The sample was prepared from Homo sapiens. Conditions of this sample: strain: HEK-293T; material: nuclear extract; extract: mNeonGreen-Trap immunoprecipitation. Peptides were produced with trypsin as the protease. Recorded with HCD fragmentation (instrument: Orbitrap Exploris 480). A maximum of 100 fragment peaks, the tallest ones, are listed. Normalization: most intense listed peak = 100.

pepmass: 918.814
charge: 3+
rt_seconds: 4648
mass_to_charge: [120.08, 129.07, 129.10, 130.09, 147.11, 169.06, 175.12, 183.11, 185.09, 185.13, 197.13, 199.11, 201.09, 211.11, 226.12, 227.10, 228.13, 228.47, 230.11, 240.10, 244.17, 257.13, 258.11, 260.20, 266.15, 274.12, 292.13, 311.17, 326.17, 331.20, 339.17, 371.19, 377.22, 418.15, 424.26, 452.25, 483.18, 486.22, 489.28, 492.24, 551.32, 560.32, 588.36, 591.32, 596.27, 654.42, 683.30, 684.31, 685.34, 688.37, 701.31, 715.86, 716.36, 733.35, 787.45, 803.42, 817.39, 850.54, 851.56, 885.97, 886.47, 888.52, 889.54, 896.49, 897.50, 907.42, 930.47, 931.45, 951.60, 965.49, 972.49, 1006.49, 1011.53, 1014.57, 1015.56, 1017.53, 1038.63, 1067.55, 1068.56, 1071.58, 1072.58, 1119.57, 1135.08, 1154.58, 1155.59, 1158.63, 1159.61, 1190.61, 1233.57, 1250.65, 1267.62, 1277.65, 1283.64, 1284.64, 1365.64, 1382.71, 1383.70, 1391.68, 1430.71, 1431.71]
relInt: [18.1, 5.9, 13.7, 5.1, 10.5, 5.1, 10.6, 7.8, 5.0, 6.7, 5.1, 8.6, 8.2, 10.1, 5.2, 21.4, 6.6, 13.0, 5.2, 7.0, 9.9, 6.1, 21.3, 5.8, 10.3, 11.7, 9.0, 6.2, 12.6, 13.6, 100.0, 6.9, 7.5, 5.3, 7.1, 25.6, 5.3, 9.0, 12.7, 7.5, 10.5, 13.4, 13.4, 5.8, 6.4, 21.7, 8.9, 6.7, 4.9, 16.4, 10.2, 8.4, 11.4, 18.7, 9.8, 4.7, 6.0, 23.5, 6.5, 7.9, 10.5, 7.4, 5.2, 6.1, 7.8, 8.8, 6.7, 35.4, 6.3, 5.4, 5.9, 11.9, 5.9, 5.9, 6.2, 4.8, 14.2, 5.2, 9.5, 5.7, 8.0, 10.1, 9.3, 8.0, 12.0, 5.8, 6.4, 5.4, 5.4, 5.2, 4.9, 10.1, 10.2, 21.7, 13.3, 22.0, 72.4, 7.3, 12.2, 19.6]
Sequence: AEMDLKELSESVQQQSTPVPLISPK
Confidence in the match: probable
Could also be: none found
PTMs: none
Protein's organism: Homo sapiens
Precursor neutral mass: 2753.420 Da
Marked peaks: 147.11 y1; 244.17 y2; 331.20 y3; 654.42 y6; 850.54 y8; 951.60 y9; 1038.63 y10; 201.09 b2; 817.39 b7; 930.47 b8; 1233.57 b11; 129.10 y1-H2O; 130.09 y1-NH3